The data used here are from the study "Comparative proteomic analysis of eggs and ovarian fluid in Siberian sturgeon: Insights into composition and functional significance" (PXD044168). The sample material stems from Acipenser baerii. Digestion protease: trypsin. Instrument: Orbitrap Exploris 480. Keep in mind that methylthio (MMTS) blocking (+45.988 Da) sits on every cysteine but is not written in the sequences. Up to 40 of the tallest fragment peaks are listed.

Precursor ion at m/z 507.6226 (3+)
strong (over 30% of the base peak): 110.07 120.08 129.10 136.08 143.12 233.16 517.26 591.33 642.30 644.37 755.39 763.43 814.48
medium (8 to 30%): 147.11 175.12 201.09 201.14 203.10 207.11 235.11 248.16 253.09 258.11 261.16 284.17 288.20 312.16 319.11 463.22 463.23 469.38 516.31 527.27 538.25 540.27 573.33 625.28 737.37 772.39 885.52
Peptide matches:
* GINTHLIQAGVELR [fairly high]
Modifications: none | Formula: C66H113N21O20 | Calculated mass: 1519.8471 Da | Matched intensity: 23% | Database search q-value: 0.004 | Order not fixed by the main ion series: G1-L6, I7-Q8, V11-E12
Annotated peaks: 110.07 (immonium H), 143.12 (a2), 175.12 (y1), 288.20 (y2), 516.31 (y4), 573.33 (y5), 644.37 (y6), 885.52 (y8)